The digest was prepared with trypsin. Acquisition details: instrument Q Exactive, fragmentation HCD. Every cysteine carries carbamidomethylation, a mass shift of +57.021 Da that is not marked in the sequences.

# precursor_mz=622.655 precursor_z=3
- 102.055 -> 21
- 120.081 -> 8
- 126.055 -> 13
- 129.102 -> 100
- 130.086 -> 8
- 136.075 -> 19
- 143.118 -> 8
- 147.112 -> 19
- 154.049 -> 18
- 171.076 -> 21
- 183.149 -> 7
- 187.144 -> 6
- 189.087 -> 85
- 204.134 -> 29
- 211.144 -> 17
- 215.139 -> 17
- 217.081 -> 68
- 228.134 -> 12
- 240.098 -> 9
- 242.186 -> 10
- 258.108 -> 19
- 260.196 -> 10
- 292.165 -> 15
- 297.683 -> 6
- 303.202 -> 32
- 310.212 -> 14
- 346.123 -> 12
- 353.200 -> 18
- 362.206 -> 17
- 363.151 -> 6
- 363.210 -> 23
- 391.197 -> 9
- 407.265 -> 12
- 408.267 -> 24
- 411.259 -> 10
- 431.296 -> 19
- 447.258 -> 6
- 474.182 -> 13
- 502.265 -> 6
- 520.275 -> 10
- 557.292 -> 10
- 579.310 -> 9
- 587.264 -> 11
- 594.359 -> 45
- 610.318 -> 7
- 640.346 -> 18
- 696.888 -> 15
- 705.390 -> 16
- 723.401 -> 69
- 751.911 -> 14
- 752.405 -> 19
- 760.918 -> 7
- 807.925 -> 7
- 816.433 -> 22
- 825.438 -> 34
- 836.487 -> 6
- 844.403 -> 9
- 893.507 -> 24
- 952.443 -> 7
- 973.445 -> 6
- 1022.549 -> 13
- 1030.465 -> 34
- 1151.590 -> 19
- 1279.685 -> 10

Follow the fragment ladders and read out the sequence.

The precursor ion (m/z 622.655, charge 3+) has a neutral mass of 1864.943 Da.

y ladder, read from the C-terminal end, beginning with water plus a proton (19.018):
y1 147.112: +128.094 = K
y2 204.134: +57.022 = G
y3 303.202: +99.068 = V
y4 431.296: +128.094 = K
y5 594.359: +163.063 = Y
y6 723.401: +129.042 = E
y7 836.487: +113.086 = L/I
y8 893.507: +57.020 = G
y9 1022.549: +129.042 = E
y10 1151.590: +129.041 = E
y11 1279.685: +128.095 = K
Remainder from the last y ion to MH+: 586.27 = residues not identified by this step

The b series is read from the N-terminus and starts from a proton (1.007):
b2 217.081: +216.074 = a mass that would fit D + T, or E + S
b3 346.123: +129.042 = E
b4 474.182: +128.059 = Q
b5 587.264: +113.082 = L/I
b7 844.403: +257.139 = a mass that would fit E + K, or R + T
b8 973.445: +129.042 = E
b9 1030.465: +57.020 = G

The steps fix [216.074 Da]EQLKEEGLEYKVGK, where a mass stands for residues that they leave open. Mass does not tell L from I, so L stands for either.

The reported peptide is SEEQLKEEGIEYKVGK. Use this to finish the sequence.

Gap 216.074 -> SE (216.075)
The peptide's calculated mass is 1864.942 Da.

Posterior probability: 99%
Peak labels: y1-H2O 129.102; a2 189.087; y6 723.401; b2 217.081; y5 594.359; y14(2+) 825.438; b9 1030.465; y3 303.202; y2 204.134; y8 893.507; y14-H2O(2+) 816.433; immonium E 102.055; y10 1151.590; EQ internal 258.108; y1 147.112; immonium Y 136.075; y4 431.296; y13-NH3(2+) 752.405; y6-H2O(2+) 353.200; y11(2+) 640.346; y6(2+) 362.206; y6-H2O 705.390; YK internal 292.165; y12(2+) 696.888; y13-H2O(2+) 751.911; y9 1022.549; b4 474.182; b3 346.123; b5 587.264; EYKV internal 520.275; LK internal 242.186; y11 1279.685; EQ-H2O internal 240.098; b7 844.403; y1-NH3 130.086; y13(2+) 760.918; y8(2+) 447.258; y7 836.487; y5(2+) 297.683; b8 973.445